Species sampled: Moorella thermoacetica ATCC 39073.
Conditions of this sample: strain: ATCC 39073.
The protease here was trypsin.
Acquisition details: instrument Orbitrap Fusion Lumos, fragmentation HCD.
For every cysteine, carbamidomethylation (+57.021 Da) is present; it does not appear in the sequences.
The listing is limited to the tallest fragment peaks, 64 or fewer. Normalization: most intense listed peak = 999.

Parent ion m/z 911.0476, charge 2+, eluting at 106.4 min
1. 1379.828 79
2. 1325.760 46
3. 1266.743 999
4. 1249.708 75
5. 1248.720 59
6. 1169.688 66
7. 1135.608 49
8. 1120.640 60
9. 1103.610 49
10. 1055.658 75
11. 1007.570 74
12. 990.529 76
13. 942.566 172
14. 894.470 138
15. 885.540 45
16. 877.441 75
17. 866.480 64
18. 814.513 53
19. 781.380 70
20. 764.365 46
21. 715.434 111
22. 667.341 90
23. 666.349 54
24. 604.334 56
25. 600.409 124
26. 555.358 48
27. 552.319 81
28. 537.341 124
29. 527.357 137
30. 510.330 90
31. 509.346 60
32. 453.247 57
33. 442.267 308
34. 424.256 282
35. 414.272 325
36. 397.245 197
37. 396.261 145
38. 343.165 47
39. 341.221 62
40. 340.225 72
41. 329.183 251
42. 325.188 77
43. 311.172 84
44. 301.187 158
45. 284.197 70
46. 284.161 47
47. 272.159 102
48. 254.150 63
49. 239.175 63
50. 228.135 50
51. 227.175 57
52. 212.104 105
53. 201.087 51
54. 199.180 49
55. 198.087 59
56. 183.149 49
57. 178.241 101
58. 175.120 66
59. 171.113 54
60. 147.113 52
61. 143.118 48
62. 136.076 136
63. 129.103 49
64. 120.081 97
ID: LGTGLIPNLGAVDNLLLK
Reliability: very strong
Theoretical neutral mass: 1820.0771 Da | Precursor error: +1.9 ppm | Explained intensity: 67% | Cleavages seen: 13 of 17 | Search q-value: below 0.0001 | Observed mass: 1820.081 Da
Fragment ions: 147.113 is y1 | 600.409 is y5 | 715.434 is y6 | 814.513 is y7 | 885.540 is y8 | 942.566 is y9 | 1055.658 is y10 | 1169.688 is y11 | 1266.743 is y12 | 1379.828 is y13 | 171.113 is b2 | 272.159 is b3 | 329.183 is b4 | 442.267 is b5 | 555.358 is b6 | 129.103 is y1-H2O | 1248.720 is y12-H2O | 1249.708 is y12-NH3 | 254.150 is b3-H2O | 311.172 is b4-H2O | 424.256 is b5-H2O | 537.341 is b6-H2O | 143.118 is a2 | 301.187 is a4 | 414.272 is a5 | 527.357 is a6 | 199.180 is int(LI-CO) | 212.104 is int(PN) | 227.175 is int(LI) | 228.135 is int(NL) | 284.197 is int(GLI) | 325.188 is int(IPN) | 341.221 is int(NLL) | 343.165 is int(DNL) | 453.247 is int(PNLGA)